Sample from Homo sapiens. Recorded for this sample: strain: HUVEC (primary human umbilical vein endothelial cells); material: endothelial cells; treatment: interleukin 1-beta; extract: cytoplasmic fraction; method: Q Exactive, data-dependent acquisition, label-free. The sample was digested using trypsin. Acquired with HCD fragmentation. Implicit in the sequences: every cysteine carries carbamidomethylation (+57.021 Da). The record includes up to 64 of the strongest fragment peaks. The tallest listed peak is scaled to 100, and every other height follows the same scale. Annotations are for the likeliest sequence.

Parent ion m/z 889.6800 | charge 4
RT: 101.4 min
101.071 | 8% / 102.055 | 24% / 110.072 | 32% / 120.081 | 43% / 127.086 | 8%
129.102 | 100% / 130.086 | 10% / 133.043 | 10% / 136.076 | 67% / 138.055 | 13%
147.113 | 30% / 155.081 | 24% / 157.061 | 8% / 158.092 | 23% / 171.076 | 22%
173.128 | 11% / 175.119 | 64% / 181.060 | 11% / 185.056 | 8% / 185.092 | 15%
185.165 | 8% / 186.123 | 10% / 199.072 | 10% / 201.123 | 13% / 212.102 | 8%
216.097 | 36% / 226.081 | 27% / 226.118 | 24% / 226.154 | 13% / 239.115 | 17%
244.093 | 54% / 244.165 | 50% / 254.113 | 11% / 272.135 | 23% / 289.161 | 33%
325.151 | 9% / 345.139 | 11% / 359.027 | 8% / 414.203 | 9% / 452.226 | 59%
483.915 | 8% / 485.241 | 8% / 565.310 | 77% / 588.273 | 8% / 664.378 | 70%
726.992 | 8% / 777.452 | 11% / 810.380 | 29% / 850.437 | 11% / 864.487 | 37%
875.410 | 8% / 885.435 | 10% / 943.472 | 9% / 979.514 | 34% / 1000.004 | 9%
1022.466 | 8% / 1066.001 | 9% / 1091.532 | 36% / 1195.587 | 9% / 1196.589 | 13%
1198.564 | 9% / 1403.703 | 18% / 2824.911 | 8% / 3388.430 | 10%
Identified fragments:
- y1 +R, 175.119
- y2 +N, 289.161
- y3 +Y, 452.226
- y4 +L, 565.310
- y5 +V, 664.378
- y6 +L, 777.452
- y7 +S, 864.487
- y8 +D, 979.514
- y10 +SE, 1195.587
- b2 +NE, 244.093
- b3 +T, 345.139
- b8, 875.410
- b16^2, 885.435
- y1-NH3, 158.092
- y2-NH3, 272.135
- y9-NH3, 1091.532
- b2-H2O, 226.081
- a2, 216.097
- internal SL-CO, 173.128
- internal PS, 185.092
- internal SL, 201.123
- immonium E, 102.055
- immonium F, 120.081
- immonium C(cam), 133.043
- immonium Y, 136.076
- y10 isotope, 1196.589
Possible peptides:
#1 NETSAPFKERPTPSLNNNCTTSEDSLVLYNR isolated at M+1 (prob. 85%)
Elemental formula: C149H236N44O55S | Calculated mass: 3553.6743 Da | Taxon: Homo sapiens | Observed mass: 3554.691 Da (M+1 peak) | Order not shown by the fragments: N1-E2, S4-K8, E9-N16, N17-T21, S22-E23